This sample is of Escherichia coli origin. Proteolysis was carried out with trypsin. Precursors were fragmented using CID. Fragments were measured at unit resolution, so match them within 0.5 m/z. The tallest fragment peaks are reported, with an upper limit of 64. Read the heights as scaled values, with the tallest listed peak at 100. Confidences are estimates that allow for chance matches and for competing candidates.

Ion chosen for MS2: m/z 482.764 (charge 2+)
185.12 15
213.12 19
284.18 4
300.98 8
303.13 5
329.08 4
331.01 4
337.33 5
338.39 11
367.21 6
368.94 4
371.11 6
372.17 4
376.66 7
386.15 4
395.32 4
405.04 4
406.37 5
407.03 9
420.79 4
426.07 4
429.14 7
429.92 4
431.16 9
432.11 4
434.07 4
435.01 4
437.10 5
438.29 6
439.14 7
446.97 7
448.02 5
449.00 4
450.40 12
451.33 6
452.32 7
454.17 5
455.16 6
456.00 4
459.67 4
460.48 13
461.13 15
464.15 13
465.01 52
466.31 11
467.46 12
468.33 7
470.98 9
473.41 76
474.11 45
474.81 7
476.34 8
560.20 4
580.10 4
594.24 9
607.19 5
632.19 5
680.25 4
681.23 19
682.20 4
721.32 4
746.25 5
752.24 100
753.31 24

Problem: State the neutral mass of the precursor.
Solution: 963.513 Da, calculated as (m/z − 1.00728) × 2.

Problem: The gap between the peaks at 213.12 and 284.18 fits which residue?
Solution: A gap of 71.06 fits alanine (A), residue mass 71.04.

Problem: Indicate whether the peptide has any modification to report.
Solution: Nope.

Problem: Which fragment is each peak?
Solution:
- y(3) +AGR, 303.13
- y(4) +Q, 431.16
- y(5) +Y, 594.24
- y(6) +S, 681.23
- y(7) +A, 752.24
- b(2) +LV, 213.12
- b(3) +A, 284.18
- b(4) +S, 371.11
- a(2), 185.12
- prec-H2O 2+, 473.41
- y(6) isotope, 682.20
- y(7) isotope, 753.31

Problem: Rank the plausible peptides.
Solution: LVASYQAGR 99%

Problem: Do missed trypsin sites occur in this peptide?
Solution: The peptide contains none.

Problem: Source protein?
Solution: DNA polymerase III subunit delta' (holB, P28631), residues 14 to 22.